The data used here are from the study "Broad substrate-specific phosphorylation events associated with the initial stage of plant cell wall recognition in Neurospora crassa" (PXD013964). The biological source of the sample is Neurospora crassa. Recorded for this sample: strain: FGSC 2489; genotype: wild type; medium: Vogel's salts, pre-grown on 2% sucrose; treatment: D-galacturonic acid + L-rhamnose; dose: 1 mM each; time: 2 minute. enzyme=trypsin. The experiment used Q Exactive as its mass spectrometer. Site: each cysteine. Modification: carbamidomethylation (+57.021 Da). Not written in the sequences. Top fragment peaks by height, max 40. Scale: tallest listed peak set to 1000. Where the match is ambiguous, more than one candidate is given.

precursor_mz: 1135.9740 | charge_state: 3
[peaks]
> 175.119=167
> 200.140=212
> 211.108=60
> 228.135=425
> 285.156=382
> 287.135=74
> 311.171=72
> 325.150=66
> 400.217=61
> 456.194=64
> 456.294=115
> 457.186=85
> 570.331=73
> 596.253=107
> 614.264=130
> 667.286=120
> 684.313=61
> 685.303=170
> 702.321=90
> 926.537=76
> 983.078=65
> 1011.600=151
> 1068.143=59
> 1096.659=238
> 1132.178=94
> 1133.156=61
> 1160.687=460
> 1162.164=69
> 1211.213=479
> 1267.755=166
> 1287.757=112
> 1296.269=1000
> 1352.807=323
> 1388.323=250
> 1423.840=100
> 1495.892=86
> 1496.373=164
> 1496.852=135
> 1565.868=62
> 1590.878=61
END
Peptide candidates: {"NLGMGSAAIGLTGAGIGIGLVFAALLNGVARNPALR": "99%"}
Calculated monoisotopic mass: 3404.9078 Da; Precursor mass error: -2.3 ppm; Cleavages seen: 16 of 35; Taxon: Neurospora crassa; Measured neutral mass: 3404.900 Da; Stretches of unproven order: N1-L2, M4-S6, G17-R31, P33-L35
Annotated peaks: y27²⁺ 1296.269, y25²⁺ 1211.213, y24²⁺ 1160.687, b2 228.135, b3 285.156, y28²⁺ 1352.807, y29²⁺ 1388.323, y22²⁺ 1096.659, a2 200.140, b8-NH3 685.303, y1 175.119, y26²⁺ 1267.755, y20²⁺ 1011.600, b7-NH3 614.264, y4 456.294, y27-NH3²⁺ 1287.757, y30²⁺ 1423.840, y23²⁺ 1132.178, b8 702.321, int GSAA 287.135, y5 570.331, b5-NH3 456.194, b8-H2O 684.313, b2-NH3 211.108, y21²⁺ 1068.143